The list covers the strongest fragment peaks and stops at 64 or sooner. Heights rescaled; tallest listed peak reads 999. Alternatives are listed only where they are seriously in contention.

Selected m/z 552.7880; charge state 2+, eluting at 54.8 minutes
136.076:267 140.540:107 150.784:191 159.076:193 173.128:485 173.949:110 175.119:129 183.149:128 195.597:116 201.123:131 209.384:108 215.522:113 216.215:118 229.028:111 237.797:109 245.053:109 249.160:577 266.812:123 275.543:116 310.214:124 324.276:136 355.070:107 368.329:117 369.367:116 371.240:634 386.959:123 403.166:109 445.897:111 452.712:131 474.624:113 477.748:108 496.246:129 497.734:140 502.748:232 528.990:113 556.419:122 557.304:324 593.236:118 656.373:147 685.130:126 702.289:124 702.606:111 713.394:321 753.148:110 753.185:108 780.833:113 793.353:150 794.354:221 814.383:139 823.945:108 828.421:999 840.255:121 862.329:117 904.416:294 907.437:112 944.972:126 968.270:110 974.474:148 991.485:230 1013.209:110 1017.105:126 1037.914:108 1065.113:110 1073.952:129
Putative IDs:
1) IYDGVADPVR [99%]
Mods: none | Calculated monoisotopic mass: 1103.5611 Da | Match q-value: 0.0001 | Protein match: Haloacid dehalogenase (CHLRE_06g278117v5, A0A2K3DNW2) | Protein positions: 140-149 | Measured neutral mass: 1103.561 Da
Fragment annotation:
136.076	imm Y
175.119	y1
249.160	a2
371.240	y3
496.246	y9^2
557.304	y5
656.373	y6
713.394	y7
828.421	y8
991.485	y9

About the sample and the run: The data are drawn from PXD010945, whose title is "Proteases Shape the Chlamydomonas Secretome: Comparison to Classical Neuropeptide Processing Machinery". The sample was obtained from Chlamydomonas reinhardtii. The sample: material: soluble secretome of mating gametes; extract: SDS-PAGE gel slice, tryptic digest. Digestion was done with trypsin. Mass spectrometer used: Orbitrap Fusion.